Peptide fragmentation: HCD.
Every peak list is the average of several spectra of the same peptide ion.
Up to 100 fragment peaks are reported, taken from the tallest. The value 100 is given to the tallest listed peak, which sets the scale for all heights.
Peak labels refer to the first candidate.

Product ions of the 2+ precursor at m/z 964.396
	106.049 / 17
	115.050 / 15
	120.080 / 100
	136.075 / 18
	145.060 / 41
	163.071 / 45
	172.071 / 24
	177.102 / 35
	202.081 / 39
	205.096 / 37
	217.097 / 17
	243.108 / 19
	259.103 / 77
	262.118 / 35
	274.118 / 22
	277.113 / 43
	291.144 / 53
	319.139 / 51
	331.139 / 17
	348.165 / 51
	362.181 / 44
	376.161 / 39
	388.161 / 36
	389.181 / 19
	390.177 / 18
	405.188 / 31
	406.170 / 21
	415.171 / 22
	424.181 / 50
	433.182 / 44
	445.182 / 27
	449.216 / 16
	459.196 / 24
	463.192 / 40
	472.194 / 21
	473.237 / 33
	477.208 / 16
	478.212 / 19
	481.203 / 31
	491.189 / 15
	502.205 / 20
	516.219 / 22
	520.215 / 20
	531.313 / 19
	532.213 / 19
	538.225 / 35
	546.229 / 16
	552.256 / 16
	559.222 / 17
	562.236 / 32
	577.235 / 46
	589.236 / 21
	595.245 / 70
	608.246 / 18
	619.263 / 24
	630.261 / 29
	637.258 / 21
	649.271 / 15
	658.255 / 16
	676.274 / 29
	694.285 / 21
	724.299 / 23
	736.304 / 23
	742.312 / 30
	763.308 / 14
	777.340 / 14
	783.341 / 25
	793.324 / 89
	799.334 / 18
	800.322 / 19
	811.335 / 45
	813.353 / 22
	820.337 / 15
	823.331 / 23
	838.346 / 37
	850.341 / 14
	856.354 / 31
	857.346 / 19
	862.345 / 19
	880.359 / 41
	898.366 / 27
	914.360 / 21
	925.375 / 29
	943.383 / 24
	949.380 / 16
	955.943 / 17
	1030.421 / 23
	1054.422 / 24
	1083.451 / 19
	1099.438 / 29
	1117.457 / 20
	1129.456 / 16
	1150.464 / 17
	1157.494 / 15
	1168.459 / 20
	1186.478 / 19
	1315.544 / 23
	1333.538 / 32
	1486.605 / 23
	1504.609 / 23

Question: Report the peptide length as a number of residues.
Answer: 24 residues.

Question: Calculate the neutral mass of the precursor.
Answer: Result 1926.777 Da; calc: (m/z − 1.00728) × 2.

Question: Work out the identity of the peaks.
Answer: y(1) +S at 106.049 | y(2) +G at 163.071 | y(4) +GG at 277.113 | y(5) +F at 424.181 | y(6) +G at 481.203 | y(7) +G at 538.225 | y(8) +G at 595.245 | y(9) +F at 742.312 | y(10) +G at 799.334 | y(11) +G at 856.354 | y(12) +S at 943.383 | y(13) +S at 1030.421 | y(14) +S at 1117.457 | b(2) +GF at 205.096 | b(3) +G at 262.118 | b(4) +G at 319.139 | b(5) +A at 390.177 | b(6) +S at 477.208 | b(10) at 811.335 | b(11) +S at 898.366 | b(14) +SSG at 1129.456 | b(15) +G at 1186.478 | b(16) +F at 1333.538 | b(19) +GGG at 1504.609 | y(2)-H2O at 145.060 | y(3)-H2O at 202.081 | y(4)-H2O at 259.103 | y(5)-H2O at 406.170 | y(6)-H2O at 463.192 | y(7)-H2O at 520.215 | y(8)-H2O at 577.235 | y(9)-H2O at 724.299 | y(11)-H2O at 838.346 | y(12)-H2O at 925.375 | y(14)-H2O at 1099.438 | b(6)-H2O at 459.196 | b(7)-H2O at 516.219 | b(9)-H2O at 630.261 | b(10)-H2O at 793.324 | b(11)-H2O at 880.359 | b(13)-H2O at 1054.422 | b(15)-H2O at 1168.459 | b(19)-H2O at 1486.605 | a(2) at 177.102 | a(4) at 291.144 | a(5) at 362.181 | a(6) at 449.216 | a(10) at 783.341 | int(GG) at 115.050 | int(GGG) at 172.071 | immonium F at 120.080 | immonium Y at 136.075 | y(11) isotope at 857.346

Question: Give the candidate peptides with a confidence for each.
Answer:
1. GFGGASGGGYSSSGGFGGGFGGGS (very strong, 99%)